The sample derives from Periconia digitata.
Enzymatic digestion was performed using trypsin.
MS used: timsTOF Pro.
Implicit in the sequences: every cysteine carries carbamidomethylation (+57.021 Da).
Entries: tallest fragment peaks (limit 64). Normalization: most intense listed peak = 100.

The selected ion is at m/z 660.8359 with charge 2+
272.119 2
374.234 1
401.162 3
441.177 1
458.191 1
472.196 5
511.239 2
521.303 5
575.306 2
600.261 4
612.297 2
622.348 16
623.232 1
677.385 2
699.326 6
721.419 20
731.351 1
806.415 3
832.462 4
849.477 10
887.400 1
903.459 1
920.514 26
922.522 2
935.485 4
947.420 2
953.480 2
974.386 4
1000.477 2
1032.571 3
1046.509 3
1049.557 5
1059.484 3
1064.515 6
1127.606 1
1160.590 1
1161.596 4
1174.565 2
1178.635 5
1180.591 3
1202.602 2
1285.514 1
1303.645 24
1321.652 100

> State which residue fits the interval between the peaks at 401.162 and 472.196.
Observed difference: 71.034. Matching residue: alanine (A). Residue mass: 71.037.

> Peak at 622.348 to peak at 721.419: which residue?
Gap of 99.071 observed, consistent with residue mass 99.068 for valine (V).

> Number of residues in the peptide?
12 residues long.

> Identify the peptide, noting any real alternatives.
  AAEEAQVTFNIK (very high, 99%)

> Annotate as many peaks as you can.
ion	m/z
y8+	920.514
y6+	721.419
y5+	622.348
y7+	849.477
b7+	699.326
y9+	1049.557
y4+	521.303
b5+	472.196
y7-NH3+	832.462
b6+	600.261
b4+	401.162
b3+	272.119
b11+	1174.565
y3+	374.234
y10-H2O+	1160.590

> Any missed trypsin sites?
No.

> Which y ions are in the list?
y3, y4, y5, y6, y7, y8 and y9.